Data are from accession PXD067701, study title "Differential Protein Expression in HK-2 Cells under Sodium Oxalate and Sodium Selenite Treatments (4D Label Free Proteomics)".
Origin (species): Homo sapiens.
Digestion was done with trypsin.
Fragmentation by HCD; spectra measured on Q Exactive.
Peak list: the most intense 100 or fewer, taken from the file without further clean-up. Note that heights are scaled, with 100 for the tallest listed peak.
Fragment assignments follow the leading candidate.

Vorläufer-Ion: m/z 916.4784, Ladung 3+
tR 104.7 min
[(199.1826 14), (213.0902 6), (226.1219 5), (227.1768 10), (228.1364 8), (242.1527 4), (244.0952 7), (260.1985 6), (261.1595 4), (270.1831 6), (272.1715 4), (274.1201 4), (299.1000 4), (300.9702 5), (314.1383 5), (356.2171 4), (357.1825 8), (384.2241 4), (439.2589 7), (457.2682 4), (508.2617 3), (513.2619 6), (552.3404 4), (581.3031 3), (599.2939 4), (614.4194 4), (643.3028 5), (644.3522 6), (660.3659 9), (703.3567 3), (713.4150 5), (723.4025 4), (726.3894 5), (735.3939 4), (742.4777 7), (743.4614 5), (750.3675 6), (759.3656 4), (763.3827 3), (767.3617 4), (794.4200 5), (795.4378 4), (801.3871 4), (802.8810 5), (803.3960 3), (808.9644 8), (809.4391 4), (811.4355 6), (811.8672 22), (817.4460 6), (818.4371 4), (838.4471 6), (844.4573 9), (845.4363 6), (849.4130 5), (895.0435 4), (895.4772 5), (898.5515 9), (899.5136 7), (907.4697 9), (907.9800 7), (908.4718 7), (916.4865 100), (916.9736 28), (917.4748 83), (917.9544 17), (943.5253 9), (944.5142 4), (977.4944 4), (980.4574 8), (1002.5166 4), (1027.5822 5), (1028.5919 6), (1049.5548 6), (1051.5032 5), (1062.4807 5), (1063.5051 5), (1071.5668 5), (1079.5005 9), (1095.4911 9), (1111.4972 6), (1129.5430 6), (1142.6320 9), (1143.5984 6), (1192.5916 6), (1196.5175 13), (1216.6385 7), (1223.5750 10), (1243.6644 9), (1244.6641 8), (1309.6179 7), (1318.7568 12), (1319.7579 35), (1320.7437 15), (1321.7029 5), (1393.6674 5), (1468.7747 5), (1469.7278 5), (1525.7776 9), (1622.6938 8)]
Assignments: 199.1826 a2 | 227.1768 b2 | 260.1985 y2 | 356.2171 b3 | 439.2589 b4-18 | 457.2682 b4 | 552.3404 b5-18 | 614.4194 y5 | 726.3894 y13-17^2 | 742.4777 y6 | 818.4371 y15-18^2 | 898.5515 y8 | 1142.6320 y10 | 1243.6644 y11 | 1244.6641 y11 iso1 | 1468.7747 y13
Top hit: IIETIC(+57.02)GC(+57.02)FQGPQTDEGVQLQIIK (0.90)
Chemical formula: C119H195N31O39S2; Mass error: +16.9 ppm; Explained intensity: 13%; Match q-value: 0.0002; Species: Homo sapiens; Precursor neutral mass: 2746.413 Da; Order taken from the database: I5-G11, P12-Q13, D15-E16, G17-V18, L20-I22, I23-K24